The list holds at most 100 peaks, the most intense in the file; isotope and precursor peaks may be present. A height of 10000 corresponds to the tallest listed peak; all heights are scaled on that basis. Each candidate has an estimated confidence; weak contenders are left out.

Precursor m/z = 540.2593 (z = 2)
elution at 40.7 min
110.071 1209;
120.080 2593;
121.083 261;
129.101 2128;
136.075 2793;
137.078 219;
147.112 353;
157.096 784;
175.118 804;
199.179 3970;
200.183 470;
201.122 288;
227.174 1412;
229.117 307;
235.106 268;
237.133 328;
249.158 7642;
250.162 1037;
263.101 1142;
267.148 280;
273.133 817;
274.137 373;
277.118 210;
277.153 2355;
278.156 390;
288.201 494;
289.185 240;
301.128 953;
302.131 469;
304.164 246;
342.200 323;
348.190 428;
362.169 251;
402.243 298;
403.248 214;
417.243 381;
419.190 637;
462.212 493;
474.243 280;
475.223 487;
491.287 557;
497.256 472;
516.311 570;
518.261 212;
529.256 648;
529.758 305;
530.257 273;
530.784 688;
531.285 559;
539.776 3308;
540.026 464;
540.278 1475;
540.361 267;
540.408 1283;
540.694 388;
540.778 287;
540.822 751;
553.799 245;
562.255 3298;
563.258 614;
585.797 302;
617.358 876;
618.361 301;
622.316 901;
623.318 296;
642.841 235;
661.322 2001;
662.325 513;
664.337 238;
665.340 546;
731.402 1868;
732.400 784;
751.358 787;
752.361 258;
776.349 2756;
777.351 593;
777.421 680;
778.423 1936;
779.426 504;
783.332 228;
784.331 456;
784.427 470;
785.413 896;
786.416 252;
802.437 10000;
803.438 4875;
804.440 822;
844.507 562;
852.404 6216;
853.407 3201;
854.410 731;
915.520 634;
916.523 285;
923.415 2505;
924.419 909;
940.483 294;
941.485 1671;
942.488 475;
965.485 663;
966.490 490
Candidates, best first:
  GVFDVSNADR (0.99)
PTMs: none | Molecular formula: C45H70N14O17 | Calculated mass: 1078.5043 Da | Precursor mass error: -0.3 ppm | Explained intensity: 21% | Backbone bonds with an ion: 6 of 9 | Protein: Creatine kinase B-type (CKB, P12277) | Organism: Homo sapiens | Neutral mass: 1078.504 Da | Termini: one end was not made by the enzyme
Ion assignments:
562.255 y5
776.349 y7
120.080 immonium F
923.415 y8
129.101 a2
661.322 y6
924.419 y8 13C
175.118 y1
157.096 b2
419.190 b4
563.258 y5 13C
777.351 y7 13C
662.325 y6 13C
462.212 y8^2
475.223 y4
302.131 DVS internal
121.083 immonium F 13C
362.169 VFD internal
304.164 b3
518.261 b5

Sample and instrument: Sample: Homo sapiens. The peptides result from digestion with trypsin. The instrument was Orbitrap Fusion Lumos, and the fragmentation method was HCD.